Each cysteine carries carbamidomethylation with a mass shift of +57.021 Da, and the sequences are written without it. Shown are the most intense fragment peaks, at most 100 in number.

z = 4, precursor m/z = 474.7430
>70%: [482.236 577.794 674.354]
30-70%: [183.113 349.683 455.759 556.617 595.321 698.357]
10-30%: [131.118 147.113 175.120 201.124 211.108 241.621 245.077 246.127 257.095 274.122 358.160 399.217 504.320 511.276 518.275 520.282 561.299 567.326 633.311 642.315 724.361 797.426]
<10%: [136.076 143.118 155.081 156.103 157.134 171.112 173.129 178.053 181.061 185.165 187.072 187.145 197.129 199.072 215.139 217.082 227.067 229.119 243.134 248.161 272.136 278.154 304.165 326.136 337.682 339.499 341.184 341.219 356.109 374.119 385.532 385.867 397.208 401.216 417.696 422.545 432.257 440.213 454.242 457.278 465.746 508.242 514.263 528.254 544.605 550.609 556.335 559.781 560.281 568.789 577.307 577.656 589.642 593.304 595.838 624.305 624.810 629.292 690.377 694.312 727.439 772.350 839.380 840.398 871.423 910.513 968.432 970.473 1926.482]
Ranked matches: {"EVDRLEDELVHEKER": "99%"}
Precursor error: +2.3 ppm | Matched intensity: 65% | Bonds covered: 13 of 14 | Observed mass: 1894.943 Da | Residues whose order the peaks leave open: R4-L5
Peak assignments: y1 at 175.120; a2 at 201.124; b2-H2O at 211.108; int(LE-CO) at 215.139; int(ED-CO) at 217.082; int(ED-H2O) at 227.067; b2 at 229.119; b4-H2O²⁺ at 241.621; int(LE) at 243.134; int(ED) at 245.077; int(DR) at 272.136; y2 at 304.165; b3-H2O at 326.136; y5²⁺ at 349.683; int(EDE-H2O) at 356.109; int(LED) at 358.160; int(EDE) at 374.119; y9³⁺ at 385.532; y9³⁺ 13C at 385.867; y6²⁺ at 399.217; y3 at 432.257; y7²⁺ at 455.759; b4-H2O at 482.236; y8-H2O²⁺ at 511.276; int(DRLE) at 514.263; y12³⁺ at 518.275; y8²⁺ at 520.282; y13³⁺ at 556.617; y4 at 561.299; y9-H2O²⁺ at 568.789; y9²⁺ at 577.794; y14³⁺ at 589.642; b5-H2O at 595.321; y10-H2O²⁺ at 633.311; y10²⁺ at 642.315; y5 at 698.357; b6-H2O at 724.361; y6 at 797.426; y7 at 910.513; b8-H2O at 968.432

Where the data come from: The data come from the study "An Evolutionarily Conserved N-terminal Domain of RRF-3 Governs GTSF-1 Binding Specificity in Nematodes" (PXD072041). The study covers Caenorhabditis briggsae and Pristionchus pacificus. The sample: material: whole animals (gravid adults); genotype: wild type; treatment: IgG control (rabbit IgG); time: adult; extract: immunoprecipitation. Protease: trypsin. Fragmentation: HCD; instrument: Q Exactive Plus.